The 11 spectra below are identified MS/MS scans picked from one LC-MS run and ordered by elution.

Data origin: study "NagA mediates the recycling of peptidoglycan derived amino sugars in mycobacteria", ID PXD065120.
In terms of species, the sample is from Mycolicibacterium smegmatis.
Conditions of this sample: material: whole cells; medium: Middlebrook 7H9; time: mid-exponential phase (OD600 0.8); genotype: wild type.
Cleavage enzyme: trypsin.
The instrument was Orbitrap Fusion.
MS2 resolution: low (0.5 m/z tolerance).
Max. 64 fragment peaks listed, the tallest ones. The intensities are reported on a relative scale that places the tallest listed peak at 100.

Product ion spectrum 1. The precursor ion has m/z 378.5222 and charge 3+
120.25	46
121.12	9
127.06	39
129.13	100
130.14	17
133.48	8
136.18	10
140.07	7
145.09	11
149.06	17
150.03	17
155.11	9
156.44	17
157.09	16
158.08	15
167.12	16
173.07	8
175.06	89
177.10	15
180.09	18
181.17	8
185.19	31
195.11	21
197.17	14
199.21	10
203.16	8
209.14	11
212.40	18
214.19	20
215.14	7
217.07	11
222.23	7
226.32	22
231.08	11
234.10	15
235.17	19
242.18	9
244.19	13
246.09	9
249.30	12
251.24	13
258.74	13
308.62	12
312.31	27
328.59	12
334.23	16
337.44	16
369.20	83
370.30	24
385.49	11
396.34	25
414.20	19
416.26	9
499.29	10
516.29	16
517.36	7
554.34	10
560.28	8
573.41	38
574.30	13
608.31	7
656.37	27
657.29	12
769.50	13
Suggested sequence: GDKLM[Oxidation]GFGHR
Assignment confidence: 0.99
Lower-ranked matches: none
Cleavages seen: 7 of 9 | Stretches of unproven order: G1-D2, K3-L4
Ion assignments: immonium F 120.25, a2 145.09, b2 173.07, y1 175.06, y3(2+) 185.19, y2 312.31, y3 369.20, y3+i 370.30, b4 414.20, y4-NH3 499.29, y4 516.29, y4+i 517.36, y5 573.41, y5+i 574.30

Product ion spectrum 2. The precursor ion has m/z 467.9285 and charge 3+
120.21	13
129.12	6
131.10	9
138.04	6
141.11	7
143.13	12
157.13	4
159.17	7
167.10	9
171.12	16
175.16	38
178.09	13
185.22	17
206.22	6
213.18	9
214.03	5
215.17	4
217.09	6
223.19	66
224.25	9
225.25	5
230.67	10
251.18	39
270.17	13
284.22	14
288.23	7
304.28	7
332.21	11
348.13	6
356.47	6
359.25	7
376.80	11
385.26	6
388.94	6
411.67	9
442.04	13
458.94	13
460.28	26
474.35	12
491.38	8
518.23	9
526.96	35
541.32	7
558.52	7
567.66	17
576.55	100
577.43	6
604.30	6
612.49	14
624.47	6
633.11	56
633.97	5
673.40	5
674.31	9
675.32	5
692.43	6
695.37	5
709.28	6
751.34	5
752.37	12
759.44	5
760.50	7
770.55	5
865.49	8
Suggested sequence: HLVAVLGHDRER
Assignment confidence: 0.99
Lower-ranked matches: none
Cleavages seen: 9 of 11 | Stretches of unproven order: G7-D9
Ion assignments: y1-H2O 157.13, y1 175.16, a2 223.19, y3(2+) 230.67, b2 251.18, y2 304.28, b3-H2O 332.21, y6(2+) 385.26, y7(2+) 442.04, y3 460.28, y8(2+) 491.38, y9(2+) 526.96, y10(2+) 576.55, y11(2+) 633.11, y5-NH3 695.37, y6-NH3 752.37, y7-NH3 865.49

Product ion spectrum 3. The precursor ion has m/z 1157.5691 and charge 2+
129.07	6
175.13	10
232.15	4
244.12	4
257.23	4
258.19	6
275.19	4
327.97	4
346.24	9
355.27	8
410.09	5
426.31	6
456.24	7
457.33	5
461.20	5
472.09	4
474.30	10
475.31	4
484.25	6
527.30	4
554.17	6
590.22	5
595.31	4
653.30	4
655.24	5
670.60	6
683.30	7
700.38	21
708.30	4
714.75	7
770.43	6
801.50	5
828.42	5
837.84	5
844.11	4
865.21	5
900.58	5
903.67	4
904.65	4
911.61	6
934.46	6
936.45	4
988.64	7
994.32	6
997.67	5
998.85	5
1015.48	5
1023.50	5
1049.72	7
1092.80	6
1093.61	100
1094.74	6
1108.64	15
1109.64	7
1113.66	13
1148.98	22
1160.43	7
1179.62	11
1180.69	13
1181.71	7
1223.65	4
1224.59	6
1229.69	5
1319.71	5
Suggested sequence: RPTEPGAFGTVGEDVTPEQAQK
Assignment confidence: 0.90
Lower-ranked matches: none
Cleavages seen: 10 of 21 | Stretches of unproven order: R1-T3, P5-V11, G12-E13, P17-E18, Q21-K22
Ion assignments: y2-H2O 257.23, y2-NH3 258.19, y2 275.19, y3 346.24, b3 355.27, y4 474.30, y4+i 475.31, b4 484.25, y6-NH3 683.30, y6 700.38, y7 801.50, a8 828.42, y8 900.58, y9 1015.48, b11 1113.66

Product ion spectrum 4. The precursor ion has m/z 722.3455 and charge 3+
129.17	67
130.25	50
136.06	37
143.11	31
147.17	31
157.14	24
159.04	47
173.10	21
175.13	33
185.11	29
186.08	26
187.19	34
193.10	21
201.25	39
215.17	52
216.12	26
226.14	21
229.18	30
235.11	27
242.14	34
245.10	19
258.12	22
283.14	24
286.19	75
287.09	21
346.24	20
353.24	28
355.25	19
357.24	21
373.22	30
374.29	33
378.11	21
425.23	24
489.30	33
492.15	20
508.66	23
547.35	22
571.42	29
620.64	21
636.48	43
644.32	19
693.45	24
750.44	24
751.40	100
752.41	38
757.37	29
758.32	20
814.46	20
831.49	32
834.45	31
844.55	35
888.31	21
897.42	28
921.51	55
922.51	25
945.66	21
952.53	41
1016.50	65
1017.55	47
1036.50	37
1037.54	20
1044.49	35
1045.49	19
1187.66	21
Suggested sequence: KPM[Oxidation]PTWGSDLDGIDFDNIK
Assignment confidence: 0.99
Lower-ranked matches: none
Cleavages seen: 13 of 18 | Stretches of unproven order: K1-P2, P4-T5, S8-D9, G12-I13, N17-I18
Ion assignments: y1-H2O 129.17, y1 147.17, immonium W 159.04, b3(2+) 187.19, b2 226.14, y2-H2O 242.14, y4(2+) 245.10, b5(2+) 286.19, b3-H2O 355.25, y3-NH3 357.24, b3 373.22, y3 374.29, y4 489.30, b9(2+) 508.66, b5 571.42, y5 636.48, y6 751.40, y6+i 752.41, b6 757.37, b7 814.46, y16(2+) 897.42, y8 921.51, y8+i 922.51, b9 1016.50, b9+i 1017.55, y9 1036.50, y9+i 1037.54

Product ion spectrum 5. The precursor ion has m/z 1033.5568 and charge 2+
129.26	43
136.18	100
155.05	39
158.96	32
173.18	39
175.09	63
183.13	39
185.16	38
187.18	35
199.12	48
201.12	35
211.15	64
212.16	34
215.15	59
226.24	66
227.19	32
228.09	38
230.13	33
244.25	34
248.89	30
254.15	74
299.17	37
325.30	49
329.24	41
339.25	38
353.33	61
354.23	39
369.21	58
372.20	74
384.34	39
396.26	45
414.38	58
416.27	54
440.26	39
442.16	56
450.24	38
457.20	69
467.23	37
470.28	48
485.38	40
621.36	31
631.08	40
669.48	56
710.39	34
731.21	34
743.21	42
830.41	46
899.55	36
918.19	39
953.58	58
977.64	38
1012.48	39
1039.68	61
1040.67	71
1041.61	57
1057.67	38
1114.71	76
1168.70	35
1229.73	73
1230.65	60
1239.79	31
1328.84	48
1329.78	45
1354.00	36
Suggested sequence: AAATGLPGVVDGGTMVVIQGPR
Assignment confidence: 0.98
Lower-ranked matches: none
Cleavages seen: 12 of 21 | Stretches of unproven order: A1-G5, G8-V9, G13-T14, M15-V16, V17-I18, G20-P21
Ion assignments: y1 175.09, y2-H2O 254.15, y3 329.24, b5 372.20, y4 457.20, b6 485.38, b8-H2O 621.36, y6 669.48, y15(2+) 743.21, y8 899.55, y10 1057.67, y11 1114.71, y12 1229.73, y12+i 1230.65, y13 1328.84, y13+i 1329.78

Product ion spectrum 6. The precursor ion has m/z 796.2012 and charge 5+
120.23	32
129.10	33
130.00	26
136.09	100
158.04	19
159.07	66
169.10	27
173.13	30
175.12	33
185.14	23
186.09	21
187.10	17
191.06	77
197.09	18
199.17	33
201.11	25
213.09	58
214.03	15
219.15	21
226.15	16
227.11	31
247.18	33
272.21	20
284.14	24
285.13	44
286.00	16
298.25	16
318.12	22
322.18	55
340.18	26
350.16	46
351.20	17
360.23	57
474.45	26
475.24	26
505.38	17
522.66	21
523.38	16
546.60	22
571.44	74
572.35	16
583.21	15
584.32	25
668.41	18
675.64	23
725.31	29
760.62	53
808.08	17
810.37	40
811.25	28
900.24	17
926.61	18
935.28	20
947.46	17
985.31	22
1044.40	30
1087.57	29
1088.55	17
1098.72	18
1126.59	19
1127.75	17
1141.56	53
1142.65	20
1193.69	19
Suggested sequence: YWVVDDIRPAFIHANAVVFPDAPELPPHGYDDKGR
Assignment confidence: 0.90
Lower-ranked matches: none
Cleavages seen: 8 of 34 | Stretches of unproven order: Y1-W2, V3-L25, G29-D31, K33-G34
Ion assignments: immonium F 120.23, immonium Y 136.09, immonium W 159.07, y1 175.12, a2 322.18, b2 350.16, y3 360.23, y8(2+) 474.45, y4 475.24, y10(2+) 571.44, y7 810.37, y8 947.46, y9 1044.40, b19-H2O(2+) 1098.72, b9-H2O 1126.59, b9-H2O+i 1127.75, y10 1141.56, y10+i 1142.65

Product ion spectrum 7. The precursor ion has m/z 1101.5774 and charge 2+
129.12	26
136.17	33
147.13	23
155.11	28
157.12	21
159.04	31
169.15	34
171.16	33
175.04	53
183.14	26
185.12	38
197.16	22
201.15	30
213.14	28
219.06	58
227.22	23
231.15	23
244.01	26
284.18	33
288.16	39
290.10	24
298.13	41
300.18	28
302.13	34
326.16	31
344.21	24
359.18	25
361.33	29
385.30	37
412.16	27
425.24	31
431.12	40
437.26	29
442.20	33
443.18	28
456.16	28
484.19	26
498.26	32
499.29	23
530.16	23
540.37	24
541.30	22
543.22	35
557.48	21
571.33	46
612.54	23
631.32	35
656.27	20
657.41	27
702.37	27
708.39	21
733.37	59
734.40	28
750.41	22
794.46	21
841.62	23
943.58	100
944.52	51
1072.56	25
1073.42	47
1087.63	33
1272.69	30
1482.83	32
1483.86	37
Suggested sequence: M[Oxidation]ATELSAPISLEPLPYQVAR
Assignment confidence: 0.90
Lower-ranked matches: none
Cleavages seen: 7 of 19 | Stretches of unproven order: M1-A2, T3-A7, P8-I9, S10-L11, P13-L14, P15-A19
Ion assignments: immonium Y 136.17, y1-H2O 157.12, y1 175.04, b2-H2O 201.15, b2 219.06, b3-H2O 302.13, b4-H2O 431.12, y4-NH3 456.16, b6-H2O 631.32, b7-H2O 702.37, y6 733.37, y6+i 734.40, y8 943.58, y8+i 944.52, y9 1072.56, y11 1272.69, y13 1482.83

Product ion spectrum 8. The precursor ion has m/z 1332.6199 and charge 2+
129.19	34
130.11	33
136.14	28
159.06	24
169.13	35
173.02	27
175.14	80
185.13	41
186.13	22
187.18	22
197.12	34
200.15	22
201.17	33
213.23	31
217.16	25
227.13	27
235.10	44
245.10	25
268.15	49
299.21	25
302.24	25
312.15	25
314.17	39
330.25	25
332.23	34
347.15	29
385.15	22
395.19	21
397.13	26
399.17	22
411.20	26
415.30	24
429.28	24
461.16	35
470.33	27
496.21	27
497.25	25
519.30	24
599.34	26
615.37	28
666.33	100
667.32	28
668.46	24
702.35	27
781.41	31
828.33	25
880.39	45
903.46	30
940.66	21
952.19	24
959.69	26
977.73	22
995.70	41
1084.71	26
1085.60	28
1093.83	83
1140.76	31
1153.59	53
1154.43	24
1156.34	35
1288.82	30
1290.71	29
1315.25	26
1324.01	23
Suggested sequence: DFSEPVALNWSQHGTDVDFGSLSR
Assignment confidence: 0.90
Lower-ranked matches: none
Cleavages seen: 9 of 23 | Stretches of unproven order: D1-E4, P5-L8, N9-Q12, G14-D16, G20-S23
Ion assignments: immonium W 159.06, y1 175.14, a2 235.10, b2-H2O or y2-NH3 245.10, b3-H2O 332.23, b4-H2O 461.16, y5 519.30, y6 666.33, y6+i 667.32, y7 781.41, y8 880.39, y16(2+) 903.46, y9 or y18(2+) 995.70, y20-H2O(2+) 1084.71, y20(2+) 1093.83, y11 1153.59, y11+i 1154.43, y12 1290.71

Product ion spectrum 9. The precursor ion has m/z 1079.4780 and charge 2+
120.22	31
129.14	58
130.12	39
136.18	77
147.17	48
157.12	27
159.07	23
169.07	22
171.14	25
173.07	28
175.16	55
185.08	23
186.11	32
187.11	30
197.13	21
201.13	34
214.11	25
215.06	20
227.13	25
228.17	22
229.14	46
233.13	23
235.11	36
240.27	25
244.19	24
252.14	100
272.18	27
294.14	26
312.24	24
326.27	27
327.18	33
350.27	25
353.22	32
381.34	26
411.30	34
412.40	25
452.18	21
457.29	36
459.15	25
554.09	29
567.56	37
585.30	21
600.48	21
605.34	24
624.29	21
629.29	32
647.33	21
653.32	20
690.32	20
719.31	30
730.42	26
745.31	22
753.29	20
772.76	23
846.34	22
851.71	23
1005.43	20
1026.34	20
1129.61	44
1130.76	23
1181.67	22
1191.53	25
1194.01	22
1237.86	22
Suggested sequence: HNTFFQMAGNFSFGDYFK
Assignment confidence: 0.90
Lower-ranked matches: none
Cleavages seen: 8 of 17 | Stretches of unproven order: H1-N2, Q6-A8, G9-F13, G14-D15
Ion assignments: immonium F 120.22, y1-H2O 129.14, immonium Y 136.18, y1 147.17, b2-NH3 235.11, b2 252.14, y2 294.14, b3 353.22, y3 457.29, y5 629.29, b5 647.33, y7-NH3 846.34, y10 1181.67

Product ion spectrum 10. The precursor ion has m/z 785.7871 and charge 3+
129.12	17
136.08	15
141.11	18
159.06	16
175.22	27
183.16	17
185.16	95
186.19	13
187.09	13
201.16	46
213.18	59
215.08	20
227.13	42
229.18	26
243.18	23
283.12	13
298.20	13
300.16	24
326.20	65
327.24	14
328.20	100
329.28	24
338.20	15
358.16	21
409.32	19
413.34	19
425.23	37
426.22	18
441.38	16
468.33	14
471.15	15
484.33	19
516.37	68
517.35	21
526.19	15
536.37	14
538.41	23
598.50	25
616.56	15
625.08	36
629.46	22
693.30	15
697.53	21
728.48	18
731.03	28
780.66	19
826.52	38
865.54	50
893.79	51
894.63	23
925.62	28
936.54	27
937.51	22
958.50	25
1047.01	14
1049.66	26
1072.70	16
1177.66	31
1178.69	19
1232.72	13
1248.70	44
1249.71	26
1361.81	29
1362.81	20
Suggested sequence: LVDIEPEVVIAQLAHVIPIMR
Assignment confidence: 0.99
Lower-ranked matches: none
Cleavages seen: 16 of 20 | Stretches of unproven order: L1-V2, P6-E7, P18-M20
Ion assignments: y1 175.22, a2 185.16, b2 213.18, a3 300.16, b3 328.20, b4 441.38, y4 516.37, y4+i 517.35, y11(2+) 625.08, y5 629.46, y6 728.48, y13(2+) 731.03, y14(2+) 780.66, y7 865.54, y16(2+) 893.79, y8 936.54, y17(2+) 958.50, y9 1049.66, y10 1177.66, y11 1248.70, y11+i 1249.71, y12 1361.81, y12+i 1362.81

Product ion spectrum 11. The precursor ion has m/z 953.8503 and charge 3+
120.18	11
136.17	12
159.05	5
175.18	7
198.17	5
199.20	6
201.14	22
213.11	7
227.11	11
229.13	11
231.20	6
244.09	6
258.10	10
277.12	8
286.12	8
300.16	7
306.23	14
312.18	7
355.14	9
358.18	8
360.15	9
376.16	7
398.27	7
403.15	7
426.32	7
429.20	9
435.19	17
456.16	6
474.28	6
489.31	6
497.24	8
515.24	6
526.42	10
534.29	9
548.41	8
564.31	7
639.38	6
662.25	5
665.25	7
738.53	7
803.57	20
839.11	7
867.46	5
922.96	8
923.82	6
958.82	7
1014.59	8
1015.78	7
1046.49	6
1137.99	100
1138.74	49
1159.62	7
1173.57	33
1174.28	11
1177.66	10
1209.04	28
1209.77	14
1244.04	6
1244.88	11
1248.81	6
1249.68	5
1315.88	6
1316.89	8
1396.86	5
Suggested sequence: DLGSAAAPFNAFLIAQGLETLSLRVER
Assignment confidence: 0.90
Lower-ranked matches: none
Cleavages seen: 9 of 26 | Stretches of unproven order: D1-L2, G3-S4, P8-N10, F12-R24, V25-E26
Ion assignments: immonium F 120.18, y1 175.18, a2 201.14, b2 229.13, a3 or b6(2+) 258.10, b4-H2O 355.14, y3 403.15, b5-H2O 426.32, b6-H2O 497.24, b6 515.24, b8-H2O 665.25, y16(2+) 922.96, y17(2+) 958.82, y20(2+) 1137.99, y21(2+) 1173.57, y22(2+) 1209.04, y23(2+) 1244.04